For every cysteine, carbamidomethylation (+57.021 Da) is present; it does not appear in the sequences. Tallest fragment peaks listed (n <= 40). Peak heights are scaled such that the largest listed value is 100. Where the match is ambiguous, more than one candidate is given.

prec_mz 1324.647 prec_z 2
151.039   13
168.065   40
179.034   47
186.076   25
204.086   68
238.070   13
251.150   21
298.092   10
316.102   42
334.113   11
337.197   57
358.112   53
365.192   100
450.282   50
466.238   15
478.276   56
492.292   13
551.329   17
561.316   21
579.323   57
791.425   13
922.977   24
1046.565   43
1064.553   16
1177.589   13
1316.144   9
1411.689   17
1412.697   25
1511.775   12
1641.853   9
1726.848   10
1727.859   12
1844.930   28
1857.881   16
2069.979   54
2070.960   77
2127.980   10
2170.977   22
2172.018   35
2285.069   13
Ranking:
1. GGLHITPDMSEVSFMPSAGIEFVAR	highly likely
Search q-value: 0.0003; Order taken from the database: G1-H4, P7-M9, S10-V12, S13-F14, P16-A18, G19-E21, F22-R25
Explained peaks: y4 (492.292), y10 (1046.565), y11 (1177.589), y13 (1411.689), y16 (1726.848), y19 (2069.979), y20 (2170.977), b4 (365.192), b5 (478.276), b6 (579.323), b18 (1857.881), b6-H2O (561.316), a4 (337.197), a5 (450.282), a6 (551.329), parent-NH3²⁺ (1316.144), y13 M+1 (1412.697), y16 M+1 (1727.859)

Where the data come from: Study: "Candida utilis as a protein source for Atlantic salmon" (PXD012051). Species sampled: Salmo salar. Conditions of this sample: material: blood plasma. Digestion protease: trypsin. MS instrument: Q Exactive.